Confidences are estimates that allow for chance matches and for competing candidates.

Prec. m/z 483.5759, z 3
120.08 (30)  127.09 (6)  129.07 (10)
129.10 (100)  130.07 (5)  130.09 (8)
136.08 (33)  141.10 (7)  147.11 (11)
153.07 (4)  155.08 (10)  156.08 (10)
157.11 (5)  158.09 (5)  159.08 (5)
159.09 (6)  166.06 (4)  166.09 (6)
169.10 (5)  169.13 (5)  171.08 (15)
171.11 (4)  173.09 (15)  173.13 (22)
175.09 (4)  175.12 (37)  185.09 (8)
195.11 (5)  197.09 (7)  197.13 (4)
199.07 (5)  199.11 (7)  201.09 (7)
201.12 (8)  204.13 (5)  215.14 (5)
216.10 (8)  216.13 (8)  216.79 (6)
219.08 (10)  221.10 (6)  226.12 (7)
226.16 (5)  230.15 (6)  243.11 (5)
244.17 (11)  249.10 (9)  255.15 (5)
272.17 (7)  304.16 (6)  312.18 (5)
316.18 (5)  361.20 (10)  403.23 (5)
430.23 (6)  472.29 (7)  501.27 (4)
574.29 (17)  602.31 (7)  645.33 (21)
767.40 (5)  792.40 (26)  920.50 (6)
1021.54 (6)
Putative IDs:
- TNDPTKFAGNVER 99%
Modified residues: none | Error: +0.2 ppm | Share of listed intensity explained: 28%
Marked peaks: Imm-F 120.08; y1-18 157.11; y1-17 158.09; y1 175.12; b2-17 199.07; b2 216.10; int(AGN) 243.11; y2 304.16; y3 403.23; y5 574.29; y6 645.33; y7 792.40; y8 920.50; y9 1021.54

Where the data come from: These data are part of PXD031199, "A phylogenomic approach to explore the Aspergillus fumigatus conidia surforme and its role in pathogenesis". Experimental condition: material: conidial surface peptides (trypsin shaving); medium: potato dextrose agar. Digest: trypsin. The mass spectrometer was Q Exactive HF.